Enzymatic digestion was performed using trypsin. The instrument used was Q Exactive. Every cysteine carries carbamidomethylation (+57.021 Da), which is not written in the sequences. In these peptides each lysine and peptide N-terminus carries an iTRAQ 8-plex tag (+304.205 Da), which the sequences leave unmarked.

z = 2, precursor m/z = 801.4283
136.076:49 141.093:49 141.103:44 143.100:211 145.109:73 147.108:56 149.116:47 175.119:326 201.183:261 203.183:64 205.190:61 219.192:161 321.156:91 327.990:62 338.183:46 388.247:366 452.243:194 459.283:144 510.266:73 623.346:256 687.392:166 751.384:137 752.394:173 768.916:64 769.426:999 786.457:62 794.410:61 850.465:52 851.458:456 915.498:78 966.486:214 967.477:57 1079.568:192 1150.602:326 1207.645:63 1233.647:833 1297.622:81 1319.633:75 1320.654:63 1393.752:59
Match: M(ox)ALDVEIATYR
ID confidence: 99%
Modifications: oxidation on M1; Calculated monoisotopic mass: 1600.8437 Da; Mass error: -1.1 ppm; Matched intensity: 57%; Bonds covered: 9 of 10
Fragment assignments: 769.426 parent-CH4SO^2+, 851.458 y7, 1150.602 y10, 175.119 y1, 623.346 y5, 966.486 y8, 452.243 b1, 1079.568 y9, 752.394 y6, 687.392 b4-CH4SO, 459.283 b2-CH4SO, 751.384 b4, 321.156 y2-NH3, 510.266 y4, 850.465 b5, 136.076 Y immonium, 338.183 y2